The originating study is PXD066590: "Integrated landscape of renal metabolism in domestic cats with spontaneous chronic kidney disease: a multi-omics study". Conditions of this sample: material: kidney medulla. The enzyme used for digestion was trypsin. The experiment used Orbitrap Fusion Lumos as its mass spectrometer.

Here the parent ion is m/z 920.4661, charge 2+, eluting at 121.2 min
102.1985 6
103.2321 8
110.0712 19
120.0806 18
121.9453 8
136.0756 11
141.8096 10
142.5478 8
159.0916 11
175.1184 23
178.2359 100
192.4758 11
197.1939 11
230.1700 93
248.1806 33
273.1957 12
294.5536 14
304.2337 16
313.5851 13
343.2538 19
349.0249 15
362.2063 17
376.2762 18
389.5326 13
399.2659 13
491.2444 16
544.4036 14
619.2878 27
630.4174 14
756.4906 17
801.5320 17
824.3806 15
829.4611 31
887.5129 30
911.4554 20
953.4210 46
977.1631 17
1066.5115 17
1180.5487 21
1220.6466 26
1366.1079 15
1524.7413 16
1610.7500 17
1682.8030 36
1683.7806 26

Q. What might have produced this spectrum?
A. [TMT6plex]-C[Carbamidomethyl]TEGFEINGPAFIR (confident, 99%)

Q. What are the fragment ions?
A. immonium F at 120.0806; y1 at 175.1184; cleaved tag at 230.1700; a1 at 362.2063; b2 at 491.2444; b5 at 824.3806; y8 at 887.5129; prec-18^2 at 911.4554; b6 at 953.4210; b7 at 1066.5115; b8 at 1180.5487; y11 at 1220.6466

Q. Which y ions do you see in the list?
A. y1, y8 and y11.

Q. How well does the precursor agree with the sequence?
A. Referenced to the computed m/z of 920.4667, the error is -0.6 ppm.

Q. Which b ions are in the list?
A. b2, b5, b6, b7 and b8.